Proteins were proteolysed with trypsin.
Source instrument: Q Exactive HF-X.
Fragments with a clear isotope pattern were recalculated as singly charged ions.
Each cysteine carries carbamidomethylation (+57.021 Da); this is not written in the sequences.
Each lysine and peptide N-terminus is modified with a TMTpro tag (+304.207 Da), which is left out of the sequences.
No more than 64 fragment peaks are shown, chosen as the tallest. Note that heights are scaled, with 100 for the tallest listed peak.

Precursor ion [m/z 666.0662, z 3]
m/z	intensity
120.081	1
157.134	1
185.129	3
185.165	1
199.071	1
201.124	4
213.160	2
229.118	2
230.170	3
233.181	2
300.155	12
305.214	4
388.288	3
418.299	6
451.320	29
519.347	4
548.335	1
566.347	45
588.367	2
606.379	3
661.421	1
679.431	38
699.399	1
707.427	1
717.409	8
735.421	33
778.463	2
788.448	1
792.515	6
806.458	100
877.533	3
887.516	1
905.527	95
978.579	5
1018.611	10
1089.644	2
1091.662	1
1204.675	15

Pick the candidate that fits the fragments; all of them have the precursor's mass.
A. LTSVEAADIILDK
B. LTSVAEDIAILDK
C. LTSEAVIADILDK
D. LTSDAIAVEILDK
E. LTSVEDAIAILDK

C

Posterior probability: 99%
Peak labels: {"internal IA-CO": 157.134, "internal IA": 185.129, "internal VI-CO": 185.165, "internal DI-CO": 201.124, "internal VI": 213.160, "internal DI": 229.118, "internal EAV": 300.155, "whole tag": 305.214, "b1": 418.299, "y1": 451.320, "b2": 519.347, "y2-H2O": 548.335, "y2": 566.347, "b3-H2O": 588.367, "b3": 606.379, "y3-H2O": 661.421, "y3": 679.431, "a4": 707.427, "b4-H2O": 717.409, "b4": 735.421, "a5": 778.463, "b5-H2O": 788.448, "y4": 792.515, "b5": 806.458, "a6": 877.533, "b6-H2O": 887.516, "b6": 905.527, "y6": 978.579, "b7": 1018.611, "b8": 1089.644, "y7": 1091.662, "b9": 1204.675}